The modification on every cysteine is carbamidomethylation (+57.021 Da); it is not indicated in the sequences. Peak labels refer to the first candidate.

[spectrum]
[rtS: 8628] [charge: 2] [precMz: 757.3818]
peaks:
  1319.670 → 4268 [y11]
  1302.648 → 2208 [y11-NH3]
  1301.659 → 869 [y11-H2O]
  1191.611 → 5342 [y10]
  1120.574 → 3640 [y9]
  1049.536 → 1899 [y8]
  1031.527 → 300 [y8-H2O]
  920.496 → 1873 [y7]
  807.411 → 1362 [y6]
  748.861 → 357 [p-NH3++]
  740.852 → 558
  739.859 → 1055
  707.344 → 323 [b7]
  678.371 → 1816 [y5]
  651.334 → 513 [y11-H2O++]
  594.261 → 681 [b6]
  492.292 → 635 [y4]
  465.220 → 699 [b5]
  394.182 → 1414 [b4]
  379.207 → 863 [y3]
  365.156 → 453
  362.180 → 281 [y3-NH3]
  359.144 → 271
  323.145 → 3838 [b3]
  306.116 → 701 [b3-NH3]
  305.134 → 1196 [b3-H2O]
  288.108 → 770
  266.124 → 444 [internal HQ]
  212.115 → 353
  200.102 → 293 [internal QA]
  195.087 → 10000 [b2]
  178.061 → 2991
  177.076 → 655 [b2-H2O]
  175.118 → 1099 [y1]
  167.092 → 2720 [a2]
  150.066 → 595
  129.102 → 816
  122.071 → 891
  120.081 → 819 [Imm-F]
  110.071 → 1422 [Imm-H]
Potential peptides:
* GHQAAEIEWLGFR, 0.99
Modified residues: none | Mass error: +1.1 ppm | Matched intensity: 86% | Backbone bonds with an ion: 10 of 12 | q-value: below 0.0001 | Precursor neutral mass: 1512.749 Da

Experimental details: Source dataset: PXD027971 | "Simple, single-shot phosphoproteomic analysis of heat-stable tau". The study's record names Macaca mulatta and Rattus norvegicus. Sample conditions: material: dorsolateral prefrontal cortex; time: 28.6 years of age; age group: aged; extract: heat-stable fraction, total lysate (unenriched). The enzyme used for digestion was trypsin. Measured on Q Exactive.